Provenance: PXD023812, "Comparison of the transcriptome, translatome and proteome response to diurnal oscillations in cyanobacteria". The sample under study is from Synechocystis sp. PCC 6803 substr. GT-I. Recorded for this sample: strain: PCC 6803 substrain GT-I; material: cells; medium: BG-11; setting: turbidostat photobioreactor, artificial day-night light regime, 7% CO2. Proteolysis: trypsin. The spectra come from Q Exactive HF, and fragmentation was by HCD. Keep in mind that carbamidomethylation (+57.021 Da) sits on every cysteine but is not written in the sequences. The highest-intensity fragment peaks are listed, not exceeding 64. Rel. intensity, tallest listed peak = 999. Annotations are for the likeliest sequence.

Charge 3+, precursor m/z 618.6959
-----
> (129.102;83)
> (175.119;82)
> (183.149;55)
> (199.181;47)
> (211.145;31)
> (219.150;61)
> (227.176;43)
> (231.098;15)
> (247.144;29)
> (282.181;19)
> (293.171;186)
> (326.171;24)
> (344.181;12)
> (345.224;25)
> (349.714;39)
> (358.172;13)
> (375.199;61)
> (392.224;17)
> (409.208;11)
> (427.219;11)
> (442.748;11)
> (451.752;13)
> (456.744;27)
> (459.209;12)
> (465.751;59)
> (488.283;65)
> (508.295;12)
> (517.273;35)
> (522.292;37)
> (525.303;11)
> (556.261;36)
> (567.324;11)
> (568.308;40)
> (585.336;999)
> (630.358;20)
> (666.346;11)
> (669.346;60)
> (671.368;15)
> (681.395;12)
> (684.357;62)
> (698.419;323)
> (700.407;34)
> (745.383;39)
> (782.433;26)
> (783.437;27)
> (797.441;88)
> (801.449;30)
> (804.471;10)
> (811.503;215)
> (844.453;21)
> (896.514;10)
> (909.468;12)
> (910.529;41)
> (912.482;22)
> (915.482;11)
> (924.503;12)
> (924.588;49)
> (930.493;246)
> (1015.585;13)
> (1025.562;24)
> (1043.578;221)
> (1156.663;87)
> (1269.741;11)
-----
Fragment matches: {"y5": 585.336, "y6": 698.419, "b8": 930.493, "b9": 1043.578, "y7": 811.503, "y5(2+)": 293.171, "b10": 1156.663, "y1": 175.119, "y4": 488.283, "a2": 219.150, "y3": 375.199, "int PLDTEL": 669.346, "b8(2+)": 465.751, "int PL-CO": 183.149, "y8": 924.588, "int LI-CO": 199.181, "int LI": 227.176, "y5-NH3": 568.308, "y6(2+)": 349.714, "b9(2+)": 522.292, "int PLDTE": 556.261, "b6": 700.407, "int PL": 211.145, "b7": 801.449, "b2": 247.144, "b8-H2O(2+)": 456.744, "b7-H2O": 783.437, "b9-H2O": 1025.562, "int PLD": 326.171, "b8-H2O": 912.482, "int PLA": 282.181, "b7-H2O(2+)": 392.224, "int TE": 231.098, "y3-NH3": 358.172, "a9": 1015.585, "int TEL": 344.181, "y6-NH3": 681.395, "int LDTE": 459.209, "int PLDT": 427.219, "y5-H2O": 567.324, "b11": 1269.741, "y14(2+)": 804.471}
Interpretation: FVKPLDTELILPLAER (prob. 99%)
Modified residues: none | Molecular formula: C87H144N20O24 | Theoretical neutral mass: 1853.0662 Da | Error: -0.2 ppm | Backbone bonds with an ion: 10 of 15 | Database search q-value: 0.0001 | Protein: 1-deoxy-D-xylulose-5-phosphate synthase (dxs, P73067) | Residues whose order the peaks leave open: F1-V2, K3-D6, A14-E15